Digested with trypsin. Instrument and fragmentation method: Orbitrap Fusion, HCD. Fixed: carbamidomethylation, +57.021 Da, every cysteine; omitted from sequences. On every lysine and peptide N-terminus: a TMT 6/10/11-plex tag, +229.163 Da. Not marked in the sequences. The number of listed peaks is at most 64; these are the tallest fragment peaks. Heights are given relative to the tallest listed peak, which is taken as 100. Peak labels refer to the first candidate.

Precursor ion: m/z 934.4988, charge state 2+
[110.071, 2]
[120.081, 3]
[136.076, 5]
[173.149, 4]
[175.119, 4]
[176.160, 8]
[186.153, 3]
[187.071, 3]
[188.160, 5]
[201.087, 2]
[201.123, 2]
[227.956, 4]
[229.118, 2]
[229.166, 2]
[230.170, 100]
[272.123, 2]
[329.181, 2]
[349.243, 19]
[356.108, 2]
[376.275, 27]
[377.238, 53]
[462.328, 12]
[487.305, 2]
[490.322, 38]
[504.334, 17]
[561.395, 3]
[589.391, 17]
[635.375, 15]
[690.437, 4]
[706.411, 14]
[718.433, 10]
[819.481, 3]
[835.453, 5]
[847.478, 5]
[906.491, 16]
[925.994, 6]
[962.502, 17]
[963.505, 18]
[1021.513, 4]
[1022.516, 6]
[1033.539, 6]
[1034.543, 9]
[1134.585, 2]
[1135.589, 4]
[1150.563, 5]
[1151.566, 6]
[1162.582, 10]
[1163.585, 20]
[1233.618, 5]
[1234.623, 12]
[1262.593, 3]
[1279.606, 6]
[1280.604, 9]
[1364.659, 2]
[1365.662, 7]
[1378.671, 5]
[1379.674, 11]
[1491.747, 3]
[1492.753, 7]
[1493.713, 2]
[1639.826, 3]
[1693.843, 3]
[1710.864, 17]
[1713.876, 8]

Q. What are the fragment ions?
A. 120.081 (F immonium), 187.071 (int. DA), 201.087 (int. AE), 201.123 (int. VE-CO), 229.118 (int. VE), 230.170 (cleaved tag), 272.123 (int. AEA), 349.243 (a1), 376.275 (y1), 377.238 (b1), 462.328 (a2), 487.305 (y2-NH3), 490.322 (b2), 504.334 (y2), 561.395 (a3), 589.391 (b3), 635.375 (y3), 690.437 (a4), 706.411 (y4), 718.433 (b4), 819.481 (a5), 835.453 (y5), 847.478 (b5), 906.491 (y6), 962.502 (b6), 963.505 (b6 iso1), 1021.513 (y7), 1033.539 (b7), 1134.585 (a8), 1150.563 (y8), 1151.566 (y8 iso1), 1162.582 (b8), 1233.618 (b9), 1279.606 (y9), 1364.659 (b10), 1378.671 (y10), 1491.747 (y11)

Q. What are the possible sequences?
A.
1. FIVEEDAEAMQK: 99%

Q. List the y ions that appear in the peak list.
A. y1, y2, y3, y4, y5, y6, y7, y8, y9, y10 and y11.

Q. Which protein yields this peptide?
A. Troponin C, isoform 3 (TpnC73F, P47949), residues 79 to 90.

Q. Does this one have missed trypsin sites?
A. No.

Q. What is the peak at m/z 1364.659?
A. Ion b10 is the peak at m/z 1364.659: the first 10 residues (FIVEEDAEAM), charge 1+.